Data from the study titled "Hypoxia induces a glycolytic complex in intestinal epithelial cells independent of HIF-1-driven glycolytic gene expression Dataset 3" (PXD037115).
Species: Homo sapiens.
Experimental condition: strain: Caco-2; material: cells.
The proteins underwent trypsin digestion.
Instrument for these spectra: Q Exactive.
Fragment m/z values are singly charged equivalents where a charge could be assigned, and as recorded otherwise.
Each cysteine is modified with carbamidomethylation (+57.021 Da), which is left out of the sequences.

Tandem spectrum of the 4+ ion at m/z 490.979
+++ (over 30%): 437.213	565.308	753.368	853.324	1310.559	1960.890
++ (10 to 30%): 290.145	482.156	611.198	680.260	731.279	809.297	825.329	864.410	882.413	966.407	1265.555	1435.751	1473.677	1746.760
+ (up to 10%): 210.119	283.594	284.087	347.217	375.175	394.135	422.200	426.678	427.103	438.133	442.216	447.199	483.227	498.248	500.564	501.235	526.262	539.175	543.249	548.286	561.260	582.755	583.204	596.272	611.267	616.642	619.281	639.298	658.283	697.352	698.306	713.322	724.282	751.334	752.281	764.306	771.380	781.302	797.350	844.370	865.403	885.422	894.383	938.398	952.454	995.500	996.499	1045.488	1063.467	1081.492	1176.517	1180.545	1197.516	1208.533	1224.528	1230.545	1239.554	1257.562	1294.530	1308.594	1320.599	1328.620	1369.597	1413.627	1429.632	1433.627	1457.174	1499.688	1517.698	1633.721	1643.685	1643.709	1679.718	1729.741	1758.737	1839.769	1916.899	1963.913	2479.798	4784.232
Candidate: TLNDELEIIEGMKFDR plus a calcium ion in place of two protons (+37.947 Da), site not determined
Confidence in the match: highly likely
Protein: 60 kDa heat shock protein, mitochondrial (HSPD1, P10809)
Measured neutral mass: 1959.887 Da
Peak identities: 290.15 y2; 437.21 y3; 498.25 y8²⁺; 548.29 y4-NH3; 565.31 y4; 583.20 a5; 611.20 b5; 724.28 b6; 753.37 y6; 825.33 a7; 853.32 b7; 882.41 y7; 966.41 b8; 995.50 y8; 1180.55 a10; 1208.53 b10; 1265.56 b11; 1499.69 y12-H2O; 1517.70 y12; 1729.74 y14-NH3; 1746.76 y14; 1960.89 prec